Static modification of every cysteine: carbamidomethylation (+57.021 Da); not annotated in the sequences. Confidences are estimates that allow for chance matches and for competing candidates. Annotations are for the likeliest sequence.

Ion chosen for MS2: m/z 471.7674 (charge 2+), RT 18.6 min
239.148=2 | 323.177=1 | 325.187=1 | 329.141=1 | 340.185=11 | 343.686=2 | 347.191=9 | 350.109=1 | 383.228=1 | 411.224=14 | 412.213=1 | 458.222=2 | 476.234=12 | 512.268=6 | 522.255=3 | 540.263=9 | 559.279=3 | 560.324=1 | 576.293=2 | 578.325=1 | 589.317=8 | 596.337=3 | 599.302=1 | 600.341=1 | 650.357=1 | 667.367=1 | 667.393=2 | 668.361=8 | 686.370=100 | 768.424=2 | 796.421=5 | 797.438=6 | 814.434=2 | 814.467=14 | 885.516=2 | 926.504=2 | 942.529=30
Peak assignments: 347.19 is y3, 476.23 is y4, 589.32 is y5, 686.37 is y6, 343.69 is y6 2+, 814.47 is y7, 885.52 is y8, 596.34 is b6, 667.37 is b7, 796.42 is b8, 458.22 is y4-H2O, 668.36 is y6-H2O, 797.44 is y7-NH3, 239.15 is b3-H2O, 578.33 is b6-H2O, 650.36 is b7-NH3, 325.19 is b7-H2O 2+, 768.42 is a8, 942.53 is p, 340.19 is int(PLE), 411.22 is int(PLEA), 540.26 is int(PLEAE)
Proposed peptide: GAKPLEAEK (0.99)
Modifications: none; Molecular formula: C41H71N11O14; Precursor mass error: +2.2 ppm; Matched intensity: 90%; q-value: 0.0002; Protein match: TonB-dependent outer membrane receptor (CCNA_01738, A0A0H3C848); Position in protein: 555-563; Organism: Caulobacter vibrioides; Observed mass: 941.520 Da; Specificity: one end was not made by the enzyme; Residues whose order the peaks leave open: none

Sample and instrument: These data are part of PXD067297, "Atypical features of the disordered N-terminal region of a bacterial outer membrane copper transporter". Species sampled: Caulobacter vibrioides NA1000. Sample details: strain: NA1000; medium: PYE. For digestion, trypsin was used. Instrument of acquisition: timsTOF Pro.